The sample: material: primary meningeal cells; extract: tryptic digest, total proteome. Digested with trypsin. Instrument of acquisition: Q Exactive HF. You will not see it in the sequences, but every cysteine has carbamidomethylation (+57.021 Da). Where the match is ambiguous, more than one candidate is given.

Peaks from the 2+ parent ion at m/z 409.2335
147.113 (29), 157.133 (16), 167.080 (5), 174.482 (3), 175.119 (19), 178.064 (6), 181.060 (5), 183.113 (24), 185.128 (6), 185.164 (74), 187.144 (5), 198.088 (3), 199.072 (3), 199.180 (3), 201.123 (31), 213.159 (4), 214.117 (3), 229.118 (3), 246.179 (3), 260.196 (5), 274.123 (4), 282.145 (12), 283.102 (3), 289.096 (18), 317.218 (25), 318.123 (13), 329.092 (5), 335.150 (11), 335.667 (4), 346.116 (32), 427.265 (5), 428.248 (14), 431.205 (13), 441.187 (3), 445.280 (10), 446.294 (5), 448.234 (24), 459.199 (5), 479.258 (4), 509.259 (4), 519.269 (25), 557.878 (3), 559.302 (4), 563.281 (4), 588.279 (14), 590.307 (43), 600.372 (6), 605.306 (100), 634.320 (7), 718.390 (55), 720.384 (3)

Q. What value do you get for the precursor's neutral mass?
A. It is 816.452 Da, since (m/z − 1.00728) × 2 gives that value.

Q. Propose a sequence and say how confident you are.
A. VLCQGLK (confidence 99%)

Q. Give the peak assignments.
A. 147.113 = y1; 185.164 = a2; 213.159 = b2; 260.196 = y2; 274.123 = int LC; 289.096 = int CQ; 317.218 = y3; 346.116 = int CQG; 427.265 = y4-H2O; 428.248 = y4-NH3; 445.280 = y4; 459.199 = int LCQG; 588.279 = y5-NH3; 605.306 = y5; 718.390 = y6